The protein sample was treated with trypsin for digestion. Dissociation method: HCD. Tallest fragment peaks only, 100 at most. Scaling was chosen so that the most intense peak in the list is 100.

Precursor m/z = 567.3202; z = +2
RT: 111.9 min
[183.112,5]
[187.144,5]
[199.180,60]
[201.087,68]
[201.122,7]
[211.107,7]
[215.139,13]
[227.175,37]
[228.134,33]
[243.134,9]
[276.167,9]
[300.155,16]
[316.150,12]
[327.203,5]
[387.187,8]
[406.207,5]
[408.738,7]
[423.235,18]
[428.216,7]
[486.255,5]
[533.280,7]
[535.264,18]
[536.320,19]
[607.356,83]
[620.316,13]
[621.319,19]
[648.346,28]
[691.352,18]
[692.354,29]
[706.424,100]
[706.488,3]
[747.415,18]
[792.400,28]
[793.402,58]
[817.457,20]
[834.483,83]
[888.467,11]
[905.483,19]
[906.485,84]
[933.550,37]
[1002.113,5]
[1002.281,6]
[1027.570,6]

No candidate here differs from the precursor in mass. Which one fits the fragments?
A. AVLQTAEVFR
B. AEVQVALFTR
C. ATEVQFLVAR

Option B.

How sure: 0.99
Assignments:
y6 706.424
y7 834.483
y5 607.356
b2 201.087
y8 933.550
internal VQ 228.134
y7-NH3 817.457
y4 536.320
y3 423.235
b3 300.155
y2 276.167
y7-H2O(2+) 408.738
b4 428.216
y3-NH3 406.207
internal VQV 327.203
Probably co-isolated: IILTASGGPFR (2+), giving b2 227.175, y5 533.280, y6 620.316, y7 691.352, y8 792.400, y9 905.483